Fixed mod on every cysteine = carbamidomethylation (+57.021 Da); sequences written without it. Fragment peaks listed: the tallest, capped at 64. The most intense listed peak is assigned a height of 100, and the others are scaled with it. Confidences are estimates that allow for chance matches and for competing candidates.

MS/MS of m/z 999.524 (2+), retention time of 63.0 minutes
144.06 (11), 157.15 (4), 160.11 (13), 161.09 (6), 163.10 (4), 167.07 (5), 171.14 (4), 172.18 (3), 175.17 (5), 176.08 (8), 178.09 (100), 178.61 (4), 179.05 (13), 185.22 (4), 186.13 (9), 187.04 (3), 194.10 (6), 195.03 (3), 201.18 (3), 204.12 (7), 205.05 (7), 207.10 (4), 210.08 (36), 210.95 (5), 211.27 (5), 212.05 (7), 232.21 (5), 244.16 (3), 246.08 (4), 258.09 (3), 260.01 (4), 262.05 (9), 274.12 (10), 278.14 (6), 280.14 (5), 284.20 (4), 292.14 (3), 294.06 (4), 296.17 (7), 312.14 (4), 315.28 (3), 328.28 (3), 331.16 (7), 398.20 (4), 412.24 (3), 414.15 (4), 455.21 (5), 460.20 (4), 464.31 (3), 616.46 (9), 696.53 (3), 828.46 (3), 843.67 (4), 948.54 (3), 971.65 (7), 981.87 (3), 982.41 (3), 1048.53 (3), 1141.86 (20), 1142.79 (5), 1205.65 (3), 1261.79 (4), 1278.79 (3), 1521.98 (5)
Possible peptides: {"LSIYNEHGIQQVGVEVGR": "90%"}
Mods: none; Chemical formula: C87H140N26O28; Monoisotopic mass: 1997.0330 Da; Share of listed intensity explained: 18%; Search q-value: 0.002; Measured neutral mass: 1997.033 Da; Specificity: one end was not made by the enzyme; Stretches of unproven order: L1-S2, I3-E6, G8-I9, Q11-V12, G13-E15
Explained peaks:
mz,ion
157.15,y1-H2O
175.17,y1
201.18,b2
232.21,y2
296.17,b3-H2O
331.16,y3
616.46,y6
843.67,y8
971.65,y9
1141.86,y11
1142.79,y11 isotope
1261.79,y12-NH3
1278.79,y12

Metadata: Proteins were cut into peptides with trypsin. Tandem mass spectra were obtained by HCD. Fragment tolerance: 0.5 m/z.